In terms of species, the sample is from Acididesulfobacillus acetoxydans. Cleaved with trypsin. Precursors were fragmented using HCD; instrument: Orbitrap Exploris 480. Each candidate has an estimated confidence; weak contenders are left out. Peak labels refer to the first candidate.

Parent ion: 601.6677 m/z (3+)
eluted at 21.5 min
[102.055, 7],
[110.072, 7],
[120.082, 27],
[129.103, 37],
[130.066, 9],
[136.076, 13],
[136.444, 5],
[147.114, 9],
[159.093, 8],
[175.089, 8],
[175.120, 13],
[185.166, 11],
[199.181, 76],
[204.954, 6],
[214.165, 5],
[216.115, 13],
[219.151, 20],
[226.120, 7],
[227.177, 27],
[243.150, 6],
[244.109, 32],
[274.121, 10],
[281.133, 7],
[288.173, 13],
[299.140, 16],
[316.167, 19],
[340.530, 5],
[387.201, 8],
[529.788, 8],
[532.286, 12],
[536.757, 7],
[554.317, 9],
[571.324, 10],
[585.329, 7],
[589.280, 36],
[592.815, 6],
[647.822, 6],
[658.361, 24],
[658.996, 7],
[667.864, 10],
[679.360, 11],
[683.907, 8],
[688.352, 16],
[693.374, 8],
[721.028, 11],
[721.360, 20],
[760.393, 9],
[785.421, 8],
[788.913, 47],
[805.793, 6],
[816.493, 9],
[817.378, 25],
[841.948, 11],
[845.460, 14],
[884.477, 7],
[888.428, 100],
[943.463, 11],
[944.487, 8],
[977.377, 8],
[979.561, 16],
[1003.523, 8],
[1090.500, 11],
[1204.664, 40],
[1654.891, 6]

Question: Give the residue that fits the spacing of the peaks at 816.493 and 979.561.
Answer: Taking the difference yields 163.068, in agreement with tyrosine (Y), residue mass 163.063.

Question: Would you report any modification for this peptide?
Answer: No.

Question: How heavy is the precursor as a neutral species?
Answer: 1801.981 Da, where the mass equals 3 times (m/z − 1.00728).

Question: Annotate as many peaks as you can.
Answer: 147.114 y1; 816.493 y8; 979.561 y9; 554.317 y10^2; 1204.664 y11; 760.393 y13^2; 788.913 y14^2; 845.460 y15^2; 227.177 b2; 129.103 y1-H2O; 658.361 y12-H2O^2; 199.181 a2; 102.055 immonium E; 136.076 immonium Y; 159.093 immonium W

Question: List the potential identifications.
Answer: LLGWEPQYAGKDGLKK 99%

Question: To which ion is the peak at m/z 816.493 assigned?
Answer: That's y8 at m/z 816.493, in other words the last 8 residues (AGKDGLKK), charge 1+.